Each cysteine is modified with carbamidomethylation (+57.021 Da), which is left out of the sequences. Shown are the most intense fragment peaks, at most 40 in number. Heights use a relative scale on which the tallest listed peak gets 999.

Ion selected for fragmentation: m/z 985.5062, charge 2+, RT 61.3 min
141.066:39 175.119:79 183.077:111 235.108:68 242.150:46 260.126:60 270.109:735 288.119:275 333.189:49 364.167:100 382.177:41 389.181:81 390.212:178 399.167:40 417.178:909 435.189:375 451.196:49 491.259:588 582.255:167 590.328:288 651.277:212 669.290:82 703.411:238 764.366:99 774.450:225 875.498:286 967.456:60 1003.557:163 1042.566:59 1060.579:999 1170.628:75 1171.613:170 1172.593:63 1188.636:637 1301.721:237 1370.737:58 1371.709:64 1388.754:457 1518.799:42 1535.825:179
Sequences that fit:
* (+42.01)-SASFFSLQGQTALVTGGTR - very high, 99%
Elemental formula: C86H136N24O29
Calculated mass: 1968.9905 Da
Backbone bonds with an ion: 15 of 18
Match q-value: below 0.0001
Residues the ladder does not order: S1-S3, G17-T18
Ions assigned: 1060.579 is y11+ | 417.178 is b4-H2O+ | 270.109 is b3-H2O+ | 1188.636 is y12+ | 491.259 is y5+ | 1388.754 is y14+ | 435.189 is b4+ | 590.328 is y6+ | 875.498 is y9+ | 288.119 is b3+ | 703.411 is y7+ | 1301.721 is y13+ | 774.450 is y8+ | 651.277 is b6-H2O+ | 1535.825 is y15+ | 390.212 is y4+ | 1171.613 is y12-NH3+ | 582.255 is b5+ | 1003.557 is y10+ | 183.077 is b2-H2O+ | 364.167 is int(SFF-H2O) | 764.366 is b7-H2O+ | 669.290 is b6+ | 175.119 is y1+ | 1170.628 is y12-H2O+ | 235.108 is int(SF) | 260.126 is a3+ | 967.456 is b9+ | 1042.566 is y11-H2O+ | 1370.737 is y14-H2O+ | 333.189 is y3+ | 242.150 is int(LQ) | 1518.799 is y15-NH3+ | 382.177 is int(SFF)

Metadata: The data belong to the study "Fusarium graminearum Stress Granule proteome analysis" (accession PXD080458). The sample originates from Fusarium graminearum. Conditions of this sample: extract: stress granule-enriched fraction. Protease: trypsin. Spectra from Q Exactive.